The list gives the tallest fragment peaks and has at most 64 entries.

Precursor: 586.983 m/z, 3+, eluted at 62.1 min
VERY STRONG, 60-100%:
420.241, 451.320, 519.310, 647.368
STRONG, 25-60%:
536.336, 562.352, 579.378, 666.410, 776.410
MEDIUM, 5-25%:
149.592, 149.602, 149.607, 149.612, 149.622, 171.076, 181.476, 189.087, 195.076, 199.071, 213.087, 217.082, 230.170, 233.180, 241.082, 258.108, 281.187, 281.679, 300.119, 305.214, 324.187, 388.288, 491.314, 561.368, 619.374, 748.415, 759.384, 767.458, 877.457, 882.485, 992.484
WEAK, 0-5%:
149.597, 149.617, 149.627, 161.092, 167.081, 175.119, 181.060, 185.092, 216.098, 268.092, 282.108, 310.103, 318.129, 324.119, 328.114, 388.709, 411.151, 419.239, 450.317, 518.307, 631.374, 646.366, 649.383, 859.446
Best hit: [TMTpro]-DVQETDTSQK[TMTpro] 0.99
Formula: C61[13C]14H125N15[15N]4O28; Theoretical neutral mass: 1757.9293 Da; Share of listed intensity explained: 75%; Bonds covered: 9 of 9; Specificity: one end was not made by the enzyme
Labelled peaks: 451.320: y1, 579.378: y2, 666.410: y3, 767.458: y4, 882.485: y5, 420.241: b1, 519.310: b2, 647.368: b3, 776.410: b4, 877.457: b5, 992.484: b6, 561.368: y2-H2O, 562.352: y2-NH3, 281.679: y2-NH3 2+, 649.383: y3-NH3, 759.384: b4-NH3, 859.446: b5-H2O, 491.314: a2, 619.374: a3, 748.415: a4, 161.092: internal TS-CO, 171.076: internal TS-H2O, 189.087: internal TS, 199.071: internal TD-H2O, 216.098: internal SQ, 217.082: internal TD, 258.108: internal QE, 300.119: internal TDT-H2O, 318.129: internal TDT, 305.214: cleaved tag

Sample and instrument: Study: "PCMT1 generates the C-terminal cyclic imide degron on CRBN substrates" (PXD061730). Species listed for the study: Homo sapiens and Mus musculus. Experimental condition: run type: fraction series; material: hippocampus; tmt channels: wild type and Crbn knockout mice (4 each); fraction: 4. Digestion was done with trypsin. Recorded with HCD fragmentation (instrument: Orbitrap Eclipse).